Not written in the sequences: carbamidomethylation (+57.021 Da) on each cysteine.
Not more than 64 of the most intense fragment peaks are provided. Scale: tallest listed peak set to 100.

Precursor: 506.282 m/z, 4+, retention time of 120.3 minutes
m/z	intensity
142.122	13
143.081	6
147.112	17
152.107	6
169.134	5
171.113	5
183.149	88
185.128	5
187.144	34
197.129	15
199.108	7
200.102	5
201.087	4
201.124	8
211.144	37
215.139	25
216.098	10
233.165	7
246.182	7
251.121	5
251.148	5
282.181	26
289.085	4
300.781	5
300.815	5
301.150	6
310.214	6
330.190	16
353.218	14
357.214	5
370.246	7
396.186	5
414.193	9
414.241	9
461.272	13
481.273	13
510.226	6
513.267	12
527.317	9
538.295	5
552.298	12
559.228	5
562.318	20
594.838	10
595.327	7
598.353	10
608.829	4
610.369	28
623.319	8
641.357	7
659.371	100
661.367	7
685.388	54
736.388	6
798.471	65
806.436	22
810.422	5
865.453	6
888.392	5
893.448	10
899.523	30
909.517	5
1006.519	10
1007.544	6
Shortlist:
* PIAAQLDKEHLFPTSQVK | 99%
Chemical formula: C92H148N24O27 | Intensity explained: 50% | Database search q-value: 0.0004 | Protein's organism: Rattus norvegicus
Assigned peaks: 143.081 = AA internal, 147.112 = y(1), 171.113 = PT-28 internal, 183.149 = a(2), 185.128 = IA internal, 199.108 = PT internal, 200.102 = AQ internal, 211.144 = b(2), 216.098 = SQ internal, 246.182 = y(2), 251.148 = HL internal, 282.181 = b(3), 330.190 = y(6)^2, 353.218 = b(4), 357.214 = y(3)-17, 461.272 = y(4), 481.273 = b(5), 510.226 = DKEH internal, 513.267 = PTSQV internal, 552.298 = b(10)^2, 562.318 = y(5), 608.829 = b(11)^2, 641.357 = y(6)-18, 659.371 = y(6), 806.436 = y(7)

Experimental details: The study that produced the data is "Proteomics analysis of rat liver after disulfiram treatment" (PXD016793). Source species: Rattus norvegicus. Conditions of this sample: strain: Sprague-Dawley; material: liver; treatment: none (standard diet alone); dose: 0 mg/kg body weight; medium: standard diet; time: 12 weeks. For digestion, trypsin was used. For these measurements the instrument was Q Exactive and fragmentation was done by HCD.